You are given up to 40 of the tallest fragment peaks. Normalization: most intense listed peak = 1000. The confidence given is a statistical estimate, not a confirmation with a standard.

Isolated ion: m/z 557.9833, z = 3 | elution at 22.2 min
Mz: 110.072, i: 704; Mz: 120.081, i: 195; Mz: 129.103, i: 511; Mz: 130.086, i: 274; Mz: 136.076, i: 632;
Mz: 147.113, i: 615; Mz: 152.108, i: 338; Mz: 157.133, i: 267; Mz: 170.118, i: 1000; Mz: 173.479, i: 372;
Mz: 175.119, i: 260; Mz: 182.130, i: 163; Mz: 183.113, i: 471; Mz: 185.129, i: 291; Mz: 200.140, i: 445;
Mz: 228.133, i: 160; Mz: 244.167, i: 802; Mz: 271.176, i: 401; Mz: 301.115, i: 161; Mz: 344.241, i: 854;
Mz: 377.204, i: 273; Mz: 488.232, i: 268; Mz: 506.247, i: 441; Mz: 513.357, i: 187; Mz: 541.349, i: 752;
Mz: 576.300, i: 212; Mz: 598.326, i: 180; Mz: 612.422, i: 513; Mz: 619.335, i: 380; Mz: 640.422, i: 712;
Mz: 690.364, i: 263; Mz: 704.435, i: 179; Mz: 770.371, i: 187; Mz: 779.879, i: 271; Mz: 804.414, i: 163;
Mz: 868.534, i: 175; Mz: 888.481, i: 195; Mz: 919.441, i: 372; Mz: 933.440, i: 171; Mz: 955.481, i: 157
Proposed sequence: RIGK(hib)VLDNAIETEK
Reliability: fairly confident
Modified residues: hydroxyisobutyrylation on K4
Chemical formula: C72H126N20O25
Error: +4.6 ppm
Intensity explained: 42%
Backbone bonds with an ion: 9 of 13
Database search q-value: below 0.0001
Organism: Mus musculus
Precursor neutral mass: 1670.928 Da
Fragment assignments: 541.349 -> b4 | 640.422 -> b5 | 147.113 -> y1 | 612.422 -> a5 | 129.103 -> y1-H2O | 506.247 -> y4 | 271.176 -> b4^2 | 619.335 -> y5 | 919.441 -> y8 | 130.086 -> y1-NH3 | 377.204 -> y3 | 488.232 -> y4-H2O | 690.364 -> y6 | 868.534 -> b7 | 804.414 -> y7 | 301.115 -> int(DNA)

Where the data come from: The sample originates from Mus musculus. Brain tissue lysed in 8 M urea, reduced, alkylated, trypsin digested; lactylpeptides enriched with pan anti-lactyllysine antibody beads; nanoLC (EASY-nLC 1000, 15 cm C18) on Q Exactive Plus, DDA top 12. Protein digestion was performed with trypsin. Which instrument and fragmentation? Q Exactive Plus and HCD.